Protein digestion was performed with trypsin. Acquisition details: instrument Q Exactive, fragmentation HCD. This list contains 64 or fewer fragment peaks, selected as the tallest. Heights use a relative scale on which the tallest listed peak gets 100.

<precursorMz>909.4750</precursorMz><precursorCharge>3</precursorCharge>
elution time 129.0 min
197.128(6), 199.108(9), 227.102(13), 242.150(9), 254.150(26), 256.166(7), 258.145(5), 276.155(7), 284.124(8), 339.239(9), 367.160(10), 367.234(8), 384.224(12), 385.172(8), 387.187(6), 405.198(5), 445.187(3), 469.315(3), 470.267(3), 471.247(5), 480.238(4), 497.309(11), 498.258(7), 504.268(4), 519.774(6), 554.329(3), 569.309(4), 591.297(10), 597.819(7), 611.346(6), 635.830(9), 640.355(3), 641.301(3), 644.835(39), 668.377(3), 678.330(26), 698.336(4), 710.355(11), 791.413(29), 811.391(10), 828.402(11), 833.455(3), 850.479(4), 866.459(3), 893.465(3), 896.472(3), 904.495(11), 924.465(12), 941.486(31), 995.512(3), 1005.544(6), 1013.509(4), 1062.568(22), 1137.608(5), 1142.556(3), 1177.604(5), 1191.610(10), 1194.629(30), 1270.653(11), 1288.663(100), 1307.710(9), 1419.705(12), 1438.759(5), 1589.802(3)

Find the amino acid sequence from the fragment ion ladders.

The uncharged mass of the precursor at m/z 909.4750 (3+) is 2725.403 Da.

For the y series, read from the C-terminus and start from water plus a proton (19.018):
y2 276.155: +257.137 = possibly E + K, or R + T
y3 405.198: +129.043 = E
y4 504.268: +99.070 = V
y5 591.297: +87.029 = S
y6 678.330: +87.033 = S
y7 791.413: +113.083 = L/I
y8 904.495: +113.082 = L/I
y9 1005.544: +101.049 = T
y10 1062.568: +57.024 = G
y11 1191.610: +129.042 = E
y12 1288.663: +97.053 = P
y13 1419.705: +131.042 = M
y15 1589.802: +170.097 = possibly A + V, or G + L/I
From the end of the y ladder to the whole peptide (MH+): 1136.61 = a gap, left open

With a proton (1.007) as the starting point, the b ladder from the N-terminus reads:
b? 256.166: +255.159 = possibly R + V
b? 384.224: +128.058 = Q
b? 497.309: +113.085 = L/I
b? 554.329: +57.020 = G
b? 668.377: +114.048 = N
b? 828.402: +160.025 = C(+57.02)
b? 941.486: +113.084 = L/I
b? 1137.608: +196.122 = possibly P + V
b? 1194.629: +57.021 = G
b? 1307.710: +113.081 = L/I
b? 1438.759: +131.049 = M

Result: <255.159>QLGNC[+57.0215]L<196.122>GLMPEGTLLSSVE<257.137>, incomplete where a mass is shown. L is written for L/I.

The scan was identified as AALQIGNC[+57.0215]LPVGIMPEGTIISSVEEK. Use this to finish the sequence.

AAL weighs 255.158, for the gap of 255.159.
PV weighs 196.121, for the gap of 196.122.
EK weighs 257.138, for the gap of 257.137.
Total: 2725.403 Da calculated, 2725.403 Da from the precursor.

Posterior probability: 99%
Ion assignments:
int. PV: 197.13
int. PE-CO: 199.11
int. PE: 227.10
int. LQ: 242.15
int. PVG: 254.15
b3: 256.17
y2-H2O: 258.15
y2: 276.16
int. PEG: 284.12
int. LPVG: 367.23
b4: 384.22
int. PEGT: 385.17
y3-H2O: 387.19
y3: 405.20
int. IGNC[+57.0215]: 445.19
a5: 469.32
b5: 497.31
int. PEGTI: 498.26
y4: 504.27
b6: 554.33
y5: 591.30
y12-H2O++: 635.83
y12++: 644.84
b7: 668.38
y6: 678.33
y13++: 710.36
y7: 791.41
b8: 828.40
y17++: 893.47
y8: 904.50
b9-NH3: 924.47
b9: 941.49
y9: 1005.54
y10: 1062.57
b11: 1137.61
b12-NH3: 1177.60
y11: 1191.61
b12: 1194.63
y12-H2O: 1270.65
y12: 1288.66
b13: 1307.71
y13: 1419.71
b14: 1438.76
y15: 1589.80